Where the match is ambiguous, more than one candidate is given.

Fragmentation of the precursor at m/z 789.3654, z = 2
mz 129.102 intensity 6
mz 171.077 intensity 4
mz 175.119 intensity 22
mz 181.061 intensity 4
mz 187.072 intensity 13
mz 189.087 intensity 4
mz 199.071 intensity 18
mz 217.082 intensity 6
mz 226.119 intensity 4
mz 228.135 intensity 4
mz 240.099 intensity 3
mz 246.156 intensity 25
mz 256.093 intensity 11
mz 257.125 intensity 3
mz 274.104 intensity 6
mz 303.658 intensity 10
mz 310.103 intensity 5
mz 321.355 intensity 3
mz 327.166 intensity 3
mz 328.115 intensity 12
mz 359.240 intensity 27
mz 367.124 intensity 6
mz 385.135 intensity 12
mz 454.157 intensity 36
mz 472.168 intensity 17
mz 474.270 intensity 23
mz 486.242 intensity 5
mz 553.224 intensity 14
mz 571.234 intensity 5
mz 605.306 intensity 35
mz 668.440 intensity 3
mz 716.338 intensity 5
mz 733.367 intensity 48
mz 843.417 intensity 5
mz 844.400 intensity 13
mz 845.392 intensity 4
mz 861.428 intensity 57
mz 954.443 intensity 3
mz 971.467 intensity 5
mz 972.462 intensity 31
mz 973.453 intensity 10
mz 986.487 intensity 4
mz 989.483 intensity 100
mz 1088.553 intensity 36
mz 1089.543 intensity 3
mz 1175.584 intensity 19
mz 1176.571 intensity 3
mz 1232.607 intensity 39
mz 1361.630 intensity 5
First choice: ESEGSVQQQMDIAR [0.99]
Modifications: none
Chemical formula: C62H104N20O26S
Bond coverage: 12 of 13
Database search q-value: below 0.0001
Protein match: Chaperone SurA (surA, A0ABD6Q915)
Measured neutral mass: 1576.716 Da
Residues the ladder does not order: E1-S2
Fragment annotation: 175.119 [y1] | 187.072 [int. EG] | 189.087 [a2] | 199.071 [b2-H2O] | 217.082 [b2] | 228.135 [int. VQ] | 246.156 [y2] | 256.093 [int. SEG-H2O] | 257.125 [int. QQ] | 274.104 [int. SEG] | 328.115 [b3-H2O] | 359.240 [y3] | 385.135 [b4-H2O] | 472.168 [b5-H2O] | 474.270 [y4] | 486.242 [y8-H2O++] | 571.234 [b6-H2O] | 605.306 [y5] | 716.338 [y6-NH3] | 733.367 [y6] | 843.417 [y7-H2O] | 844.400 [y7-NH3] | 861.428 [y7] | 971.467 [y8-H2O] | 972.462 [y8-NH3] | 989.483 [y8] | 1088.553 [y9] | 1175.584 [y10] | 1232.607 [y11]

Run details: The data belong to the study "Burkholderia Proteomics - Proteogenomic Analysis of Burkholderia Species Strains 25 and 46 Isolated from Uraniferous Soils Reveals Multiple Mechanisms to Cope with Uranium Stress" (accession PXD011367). Source species: Burkholderia sp. H5.7(2011). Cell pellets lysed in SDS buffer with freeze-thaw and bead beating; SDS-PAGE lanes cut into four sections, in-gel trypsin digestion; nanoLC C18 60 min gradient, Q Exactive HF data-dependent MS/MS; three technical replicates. The sample: strain: SRS-46; genome: SAMN08567954; material: cells; treatment: uranyl nitrate; dose: 1000 µM uranium; time: 1 day; medium: 4 M medium with 0.04% yeast extract. The enzyme used for digestion was trypsin.